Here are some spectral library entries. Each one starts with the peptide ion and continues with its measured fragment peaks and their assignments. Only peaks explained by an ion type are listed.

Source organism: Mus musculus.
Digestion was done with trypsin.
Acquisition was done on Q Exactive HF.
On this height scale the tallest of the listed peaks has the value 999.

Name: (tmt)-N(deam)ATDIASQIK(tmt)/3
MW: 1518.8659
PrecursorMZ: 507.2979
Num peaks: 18
101.072 36 imm. Q
216.098 58 internal SQ
230.170 192 whole tag
345.198 69 b1
376.276 452 y1
416.235 51 b2
489.360 237 y2
499.271 29 b3-H2O
517.283 55 b3
600.392 85 y3-NH3
614.298 25 b4-H2O
617.419 45 y3
632.310 999 b4
704.451 65 y4
717.399 26 a5
745.394 161 b5
816.432 45 b6
885.453 27 b7-H2O
Confidence: high

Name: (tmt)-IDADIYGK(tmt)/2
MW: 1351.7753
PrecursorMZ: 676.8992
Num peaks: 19
136.076 63 imm. Y
230.171 999 whole tag
302.098 50 internal DAD
315.260 172 a1
343.255 141 b1
376.277 176 y1
433.298 213 y2
458.282 340 b2
529.319 63 b3
596.362 233 y3
644.347 717 b4
709.447 175 y4
729.436 36 a5
757.431 130 b5
824.472 48 y5
892.499 29 a6
895.511 85 y6
920.494 61 b6
1010.540 70 y7
Confidence: high